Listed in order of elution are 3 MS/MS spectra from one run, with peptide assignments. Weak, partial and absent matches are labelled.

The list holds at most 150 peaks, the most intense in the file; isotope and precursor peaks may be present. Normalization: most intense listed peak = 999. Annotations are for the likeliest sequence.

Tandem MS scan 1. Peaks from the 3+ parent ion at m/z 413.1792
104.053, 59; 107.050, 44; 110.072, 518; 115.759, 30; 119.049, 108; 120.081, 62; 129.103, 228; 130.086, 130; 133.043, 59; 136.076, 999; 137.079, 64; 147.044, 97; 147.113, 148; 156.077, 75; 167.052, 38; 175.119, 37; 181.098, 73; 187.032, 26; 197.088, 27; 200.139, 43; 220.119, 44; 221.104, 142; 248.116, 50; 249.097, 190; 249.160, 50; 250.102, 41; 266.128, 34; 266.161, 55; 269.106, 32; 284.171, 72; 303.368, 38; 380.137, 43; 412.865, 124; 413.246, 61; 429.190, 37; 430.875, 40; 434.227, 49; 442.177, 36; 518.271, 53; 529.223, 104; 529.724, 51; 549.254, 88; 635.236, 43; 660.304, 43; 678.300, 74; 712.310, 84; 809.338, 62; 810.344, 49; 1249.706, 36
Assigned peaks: 104.053 [M immonium], 110.072 [H immonium], 120.081 [F immonium], 129.103 [y1-H2O+], 130.086 [y1-NH3+], 133.043 [C(cam) immonium], 136.076 [Y immonium], 137.079 [Y immonium 13C], 147.113 [y1+], 266.161 [y2-H2O+], 269.106 [HM internal], 284.171 [y2+], 429.190 [b3+], 518.271 [y4+], 529.223 [y8-NH3++], 529.724 [y8-NH3++ 13C], 678.300 [y5+], 809.338 [y6+], 810.344 [y6+ 13C]
Matches:
- YQHMC[Carbamidomethyl]SFHK (confidence 90%)
Molecular formula: C54H76N16O14S2

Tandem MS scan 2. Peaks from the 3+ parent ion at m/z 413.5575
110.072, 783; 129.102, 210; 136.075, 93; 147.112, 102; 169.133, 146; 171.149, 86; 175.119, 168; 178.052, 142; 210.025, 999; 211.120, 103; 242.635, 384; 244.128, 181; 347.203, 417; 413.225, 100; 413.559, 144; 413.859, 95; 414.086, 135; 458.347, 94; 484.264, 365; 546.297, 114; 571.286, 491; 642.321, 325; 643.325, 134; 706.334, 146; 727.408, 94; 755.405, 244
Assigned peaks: 110.072 [H immonium], 175.119 [y1+], 211.120 [b2-NH3+], 242.635 [y4++], 347.203 [y3+], 413.559 [p+++], 484.264 [y4+], 571.286 [b5+], 642.321 [b6+], 643.325 [b6+ 13C], 727.408 [a7+], 755.405 [b7+]
Matches:
- ARVEDALHATR (confidence 90%)
Molecular formula: C51H87N19O17

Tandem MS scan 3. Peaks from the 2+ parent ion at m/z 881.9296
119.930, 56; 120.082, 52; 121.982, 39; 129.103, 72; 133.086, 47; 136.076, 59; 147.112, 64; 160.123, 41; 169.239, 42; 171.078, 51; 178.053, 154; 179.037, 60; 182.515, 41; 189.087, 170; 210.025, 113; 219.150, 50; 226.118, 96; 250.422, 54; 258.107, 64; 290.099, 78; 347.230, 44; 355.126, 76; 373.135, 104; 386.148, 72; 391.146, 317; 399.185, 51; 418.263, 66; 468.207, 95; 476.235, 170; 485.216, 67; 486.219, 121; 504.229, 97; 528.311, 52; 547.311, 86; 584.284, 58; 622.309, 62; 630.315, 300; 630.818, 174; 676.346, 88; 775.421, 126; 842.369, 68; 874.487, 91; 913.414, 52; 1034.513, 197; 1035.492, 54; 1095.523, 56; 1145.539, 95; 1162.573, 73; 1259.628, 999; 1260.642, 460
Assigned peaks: -
Matches: no reliable match

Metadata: Protease: trypsin. Data were collected with HCD fragmentation on Q Exactive.